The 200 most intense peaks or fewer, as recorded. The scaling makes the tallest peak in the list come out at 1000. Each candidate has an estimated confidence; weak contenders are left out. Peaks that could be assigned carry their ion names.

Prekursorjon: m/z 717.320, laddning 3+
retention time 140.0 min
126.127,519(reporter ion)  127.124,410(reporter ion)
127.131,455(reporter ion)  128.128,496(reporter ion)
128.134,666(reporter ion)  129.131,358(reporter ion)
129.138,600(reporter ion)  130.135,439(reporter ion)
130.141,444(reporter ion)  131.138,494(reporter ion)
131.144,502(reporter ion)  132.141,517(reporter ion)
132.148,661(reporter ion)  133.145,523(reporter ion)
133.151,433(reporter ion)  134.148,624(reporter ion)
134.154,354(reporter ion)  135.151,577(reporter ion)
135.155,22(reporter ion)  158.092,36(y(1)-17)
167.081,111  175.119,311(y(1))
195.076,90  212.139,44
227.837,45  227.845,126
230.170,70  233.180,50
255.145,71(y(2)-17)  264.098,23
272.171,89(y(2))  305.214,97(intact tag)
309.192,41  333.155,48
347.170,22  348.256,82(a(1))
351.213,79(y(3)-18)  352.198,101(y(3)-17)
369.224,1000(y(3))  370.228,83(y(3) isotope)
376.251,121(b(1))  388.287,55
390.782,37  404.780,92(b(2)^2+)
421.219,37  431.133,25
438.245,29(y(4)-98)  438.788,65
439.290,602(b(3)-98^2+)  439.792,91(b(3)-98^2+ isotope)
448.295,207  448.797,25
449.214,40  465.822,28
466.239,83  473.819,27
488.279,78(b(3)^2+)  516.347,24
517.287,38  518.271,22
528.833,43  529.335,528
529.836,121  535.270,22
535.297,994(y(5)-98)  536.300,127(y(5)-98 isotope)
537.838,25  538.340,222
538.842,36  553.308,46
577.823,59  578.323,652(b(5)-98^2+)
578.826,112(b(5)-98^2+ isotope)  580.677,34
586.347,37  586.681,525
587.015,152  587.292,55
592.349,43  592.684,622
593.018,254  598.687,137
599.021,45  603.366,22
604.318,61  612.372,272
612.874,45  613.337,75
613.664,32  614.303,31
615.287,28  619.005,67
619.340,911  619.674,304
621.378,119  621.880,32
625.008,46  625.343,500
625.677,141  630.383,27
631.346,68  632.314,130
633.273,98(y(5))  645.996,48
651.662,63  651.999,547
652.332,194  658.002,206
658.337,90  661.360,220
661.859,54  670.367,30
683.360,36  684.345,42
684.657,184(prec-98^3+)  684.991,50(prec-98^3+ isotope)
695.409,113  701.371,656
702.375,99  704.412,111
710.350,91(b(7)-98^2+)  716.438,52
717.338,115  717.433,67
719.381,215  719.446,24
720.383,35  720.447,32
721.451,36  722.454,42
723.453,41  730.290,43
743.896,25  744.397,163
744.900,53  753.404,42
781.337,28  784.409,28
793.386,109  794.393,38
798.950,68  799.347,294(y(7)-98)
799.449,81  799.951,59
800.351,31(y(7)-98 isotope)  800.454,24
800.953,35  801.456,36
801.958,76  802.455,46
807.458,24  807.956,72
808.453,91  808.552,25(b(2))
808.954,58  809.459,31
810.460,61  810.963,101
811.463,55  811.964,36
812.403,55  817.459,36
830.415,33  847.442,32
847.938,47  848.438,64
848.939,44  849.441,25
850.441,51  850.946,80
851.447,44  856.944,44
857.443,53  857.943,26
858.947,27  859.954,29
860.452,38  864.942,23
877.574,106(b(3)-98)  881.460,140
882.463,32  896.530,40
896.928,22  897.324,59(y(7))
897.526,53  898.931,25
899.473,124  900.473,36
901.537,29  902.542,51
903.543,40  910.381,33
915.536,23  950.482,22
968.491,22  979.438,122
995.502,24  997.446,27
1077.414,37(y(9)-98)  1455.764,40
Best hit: [+304.2071]-AK[+304.2071]S[+79.9663]PT[+79.9663]PS[+79.9663]PS[+79.9663]PPR, very strong, 99%
Modifications: a TMTpro tag on the N-terminus, a TMTpro tag on K2, phosphorylation on S3, phosphorylation on T5, phosphorylation on S7 and phosphorylation on S9; Elemental formula: C69[13C]14H142N18[15N]4O35P4; Intensity explained: 52%; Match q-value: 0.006; Protein match: Serine/arginine repetitive matrix protein 1 (SRRM1, Q8IYB3)

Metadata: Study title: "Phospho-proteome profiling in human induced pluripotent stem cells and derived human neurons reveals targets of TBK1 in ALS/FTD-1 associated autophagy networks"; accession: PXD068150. Derived from Homo sapiens. Sample details: method: TMTpro 18-plex, Orbitrap HCD MS2. The peptides result from digestion with trypsin. Fragmentation was done with HCD.